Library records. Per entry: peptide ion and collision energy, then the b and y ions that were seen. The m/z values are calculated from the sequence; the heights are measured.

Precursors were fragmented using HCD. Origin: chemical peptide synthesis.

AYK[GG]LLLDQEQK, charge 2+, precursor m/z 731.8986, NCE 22
(147.113, 11) y1,(235.108, 2) b2,(275.171, 11) y2,(404.214, 10) y3,(477.246, 68) b3
(532.273, 19) y4,(590.330, 41) b4,(614.848, 86) y9^2,(647.299, 52) y5,(696.380, 16) y10^2
(703.414, 45) b5,(760.384, 69) y6,(816.498, 37) b6,(873.468, 74) y7,(931.525, 13) b7
(986.552, 100) y8,(1059.583, 6) b8,(1188.626, 11) b9,(1228.690, 12) y9,(1316.684, 10) b10

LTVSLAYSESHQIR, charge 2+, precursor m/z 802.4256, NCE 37
(175.119, 25) y1,(215.139, 35) b2,(288.203, 5) y2,(401.239, 9) b4,(416.262, 9) y3
(428.717, 4) y7^2,(510.249, 4) y8^2,(545.767, 3) y9^2,(553.320, 15) y4,(640.353, 45) y5
(769.395, 15) y6,(856.427, 75) y7,(1019.490, 96) y8,(1090.528, 100) y9,(1203.612, 34) y10
(1290.644, 62) y11,(1389.712, 11) y12

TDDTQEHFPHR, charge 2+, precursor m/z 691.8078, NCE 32
(175.119, 32) y1,(217.082, 13) b2,(312.178, 5) y2,(332.109, 12) b3,(347.183, 4) y5^2
(409.231, 100) y3,(433.157, 6) b4,(526.257, 21) y8^2,(556.299, 39) y4,(583.771, 25) y9^2
(641.284, 14) y10^2,(690.258, 7) b6,(693.358, 33) y5,(822.401, 19) y6,(827.317, 16) b7
(950.459, 10) y7,(974.385, 16) b8,(1208.497, 5) b10

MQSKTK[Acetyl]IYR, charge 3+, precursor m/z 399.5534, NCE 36
(175.119, 36) y1,(260.106, 2) b2,(311.190, 1) y4^2,(338.182, 37) y2,(361.713, 2) y5^2
(425.761, 8) y6^2,(451.266, 40) y3,(469.277, 4) y7^2,(621.372, 53) y4,(722.420, 100) y5
(850.515, 18) y6,(937.547, 8) y7

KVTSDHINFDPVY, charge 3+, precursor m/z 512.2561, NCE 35
(182.081, 92) y1,(228.171, 4) b2,(281.150, 2) y2,(334.672, 3) b6^2,(391.214, 3) b7^2
(448.235, 27) b8^2,(521.769, 18) b9^2,(531.277, 2) b5,(579.283, 100) b10^2,(627.809, 12) b11^2
(668.336, 9) b6,(677.344, 1) b12^2,(781.420, 8) b7,(895.463, 3) b8,(1042.532, 3) b9
(1157.559, 18) b10

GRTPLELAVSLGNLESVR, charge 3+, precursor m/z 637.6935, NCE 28
(175.119, 5) y1,(274.187, 1) y2,(327.682, 2) b6^2,(361.219, 11) y3,(384.224, 16) b7^2
(419.743, 30) b8^2,(444.251, 4) y8^2,(469.277, 12) b9^2,(487.767, 4) y9^2,(490.262, 16) y4
(512.793, 12) b10^2,(525.314, 3) b5,(537.301, 2) y10^2,(597.846, 2) b12^2,(603.346, 7) y5
(654.357, 14) b6,(711.409, 5) b14^2,(717.389, 17) y6,(767.441, 17) b7,(774.410, 100) y7
(838.478, 42) b8,(887.495, 22) y8,(937.547, 15) b9,(974.527, 41) y9,(1024.579, 10) b10
(1073.595, 10) y10,(1144.632, 3) y11

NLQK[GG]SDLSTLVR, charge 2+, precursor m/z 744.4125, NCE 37
(175.119, 30) y1,(228.134, 16) b2,(274.187, 11) y2,(356.193, 12) b3,(387.271, 9) y3
(488.319, 9) y4,(575.351, 28) y5,(688.435, 49) y6,(803.462, 27) y7,(890.494, 100) y8
(1132.632, 56) y9,(1260.691, 20) y10

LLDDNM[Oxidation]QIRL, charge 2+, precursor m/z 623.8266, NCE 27
(132.102, 4) y1,(227.175, 25) b2,(288.203, 27) y2,(342.202, 6) b3,(401.287, 7) y3
(453.229, 2) y7^2,(457.229, 3) b4,(510.743, 5) y8^2,(529.346, 7) y4,(558.279, 8) b9^2
(567.285, 15) y9^2,(676.381, 5) y5,(718.308, 2) b6,(790.424, 11) y6,(846.366, 4) b7
(905.451, 17) y7,(959.450, 3) b8,(1020.478, 100) y8,(1115.551, 2) b9,(1133.562, 10) y9

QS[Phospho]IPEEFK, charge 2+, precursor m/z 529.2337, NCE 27
(147.113, 12) y1,(294.181, 16) y2,(296.064, 3) b2,(325.163, 49) y5^2,(409.148, 2) b3
(423.224, 6) y3,(552.266, 5) y4,(649.319, 100) y5,(762.403, 4) y6,(929.402, 2) y7

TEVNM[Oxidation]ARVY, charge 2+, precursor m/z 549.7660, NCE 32
(182.081, 13) y1,(231.098, 100) b2,(281.150, 4) y2,(330.166, 5) b3,(385.187, 5) y6^2
(409.695, 3) b7^2,(434.721, 4) y7^2,(437.251, 10) y3,(444.209, 2) b4,(508.288, 25) y4
(655.323, 19) y5,(769.366, 65) y6,(818.383, 4) b7,(868.435, 60) y7,(917.451, 1) b8
(997.477, 5) y8

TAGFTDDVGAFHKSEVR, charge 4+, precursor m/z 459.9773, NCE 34
(173.092, 18) b2,(175.119, 16) y1,(230.114, 14) b3,(274.187, 35) y2,(309.682, 1) y5^2
(344.186, 2) y9^3,(377.182, 6) b4,(378.212, 40) y6^2,(403.230, 4) y3,(451.746, 19) y7^2
(478.230, 3) b5,(487.264, 13) y8^2,(490.262, 38) y4,(515.775, 100) y9^2,(565.309, 23) y10^2
(593.257, 4) b6,(618.357, 53) y5,(622.823, 15) y11^2,(680.336, 11) y12^2,(708.284, 10) b7
(730.860, 11) y13^2,(755.416, 26) y6,(902.484, 10) y7,(973.521, 3) y8,(1030.543, 7) y9

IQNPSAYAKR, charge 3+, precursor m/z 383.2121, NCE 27
(175.119, 36) y1,(242.150, 22) b2,(269.161, 6) y4^2,(303.214, 10) y2,(304.679, 2) y5^2
(348.195, 9) y6^2,(356.193, 6) b3,(374.251, 18) y3,(396.722, 100) y7^2,(453.743, 33) y8^2
(517.773, 22) y9^2,(537.314, 39) y4,(608.352, 40) y5,(695.383, 39) y6,(792.436, 52) y7

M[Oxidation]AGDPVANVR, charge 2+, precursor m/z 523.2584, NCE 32
(175.119, 3) y1,(219.080, 23) b2,(274.187, 2) y2,(276.101, 4) b3,(328.198, 11) y6^2
(388.230, 3) y3,(391.128, 16) b4,(459.267, 15) y4,(558.336, 8) y5,(655.389, 100) y6
(770.416, 9) y7,(827.437, 27) y8,(898.474, 9) y9

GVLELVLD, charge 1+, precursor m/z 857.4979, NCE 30
(157.097, 8) b2,(247.129, 19) y2,(270.181, 59) b3,(346.197, 2) y3,(399.224, 100) b4
(459.281, 3) y4,(512.308, 82) b5,(611.376, 35) b6,(724.460, 3) b7